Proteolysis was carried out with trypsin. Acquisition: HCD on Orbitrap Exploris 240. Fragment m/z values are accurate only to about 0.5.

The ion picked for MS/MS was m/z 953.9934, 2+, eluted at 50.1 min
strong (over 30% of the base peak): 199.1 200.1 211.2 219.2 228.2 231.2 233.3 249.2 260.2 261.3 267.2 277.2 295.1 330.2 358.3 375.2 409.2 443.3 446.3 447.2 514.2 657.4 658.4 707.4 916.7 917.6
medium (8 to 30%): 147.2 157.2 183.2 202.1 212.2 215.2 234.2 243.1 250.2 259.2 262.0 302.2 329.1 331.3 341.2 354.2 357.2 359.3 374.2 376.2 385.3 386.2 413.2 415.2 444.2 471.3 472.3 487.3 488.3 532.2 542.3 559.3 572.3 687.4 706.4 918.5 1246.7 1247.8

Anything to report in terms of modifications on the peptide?
None.

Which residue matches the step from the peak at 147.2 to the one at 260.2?
gap=113.0; residue=leucine or isoleucine (L/I); residue mass=113.1

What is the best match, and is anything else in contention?
EFASNIDDVPIFIADLK
Match probability: 0.99
Alternatives: none

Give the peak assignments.
mz,ion
249.2,a2
916.7,y8
358.3,y3-NH3
260.2,y2
277.2,b2
330.2,b3-H2O
446.3,y4
375.2,y3
147.2,y1
706.4,y6
559.3,y5
259.2,b2-H2O
243.1,y2-NH3
532.2,b5-NH3
359.3,y3-NH3 iso1
357.2,y3-H2O
542.3,y5-NH3

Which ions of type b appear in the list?
b2.

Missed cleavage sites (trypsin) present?
The peptide contains none.

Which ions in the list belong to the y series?
y1, y2, y3, y4, y5, y6 and y8.

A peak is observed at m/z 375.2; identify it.
The ion y3 gives the peak at m/z 375.2; it corresponds to the last 3 residues (DLK), charge 1+.